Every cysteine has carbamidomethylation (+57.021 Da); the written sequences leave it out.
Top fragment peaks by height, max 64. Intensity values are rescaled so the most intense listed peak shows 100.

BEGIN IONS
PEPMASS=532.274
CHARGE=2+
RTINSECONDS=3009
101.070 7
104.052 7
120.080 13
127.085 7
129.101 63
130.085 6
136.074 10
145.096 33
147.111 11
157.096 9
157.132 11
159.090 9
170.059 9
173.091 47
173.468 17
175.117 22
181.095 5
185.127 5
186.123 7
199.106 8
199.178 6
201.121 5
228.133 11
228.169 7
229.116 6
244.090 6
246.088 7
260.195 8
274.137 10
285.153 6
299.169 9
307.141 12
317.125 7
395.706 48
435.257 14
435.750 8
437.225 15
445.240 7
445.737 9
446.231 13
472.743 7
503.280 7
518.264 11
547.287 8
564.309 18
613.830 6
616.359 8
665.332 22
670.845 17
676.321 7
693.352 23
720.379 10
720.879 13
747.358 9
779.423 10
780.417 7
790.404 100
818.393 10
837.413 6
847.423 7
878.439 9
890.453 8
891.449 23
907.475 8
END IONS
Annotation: 175.117 -> y1 +R, 564.309 -> y4 +EFI, 693.352 -> y5 +E, 790.404 -> y6 +P, 395.706 -> y6++, 891.449 -> y7 +T, 446.231 -> y7++, 173.091 -> b2 +TA, 274.137 -> b3 +T, 547.287 -> y4-NH3, 676.321 -> y5-NH3, 437.225 -> y7-H2O++, 472.743 -> y8-H2O++, 145.096 -> a2, 181.095 -> int TP-H2O, 199.106 -> int TP, 120.080 -> imm(F)
ID: TATPEEFIR
Certainty: 99%
Next best: none close
Calculated mass: 1062.5346 Da; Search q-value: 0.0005
Apparently also in the isolation window: GVQYLNEIK, 2+, precursor 532.29. Ions: 147.111 -> y1, 157.096 -> b2, 260.195 -> y2, 285.153 -> b3, 503.280 -> y4, 616.359 -> y5, 779.423 -> y6, 907.475 -> y7

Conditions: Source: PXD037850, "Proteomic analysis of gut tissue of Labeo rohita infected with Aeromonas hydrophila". The origin of the sample is Labeo rohita. The sample: material: intestine tissue; treatment: vehicle (PBS injection); time: 48 hours post infection. Proteins were proteolysed with trypsin. Measured on Orbitrap Fusion (HCD).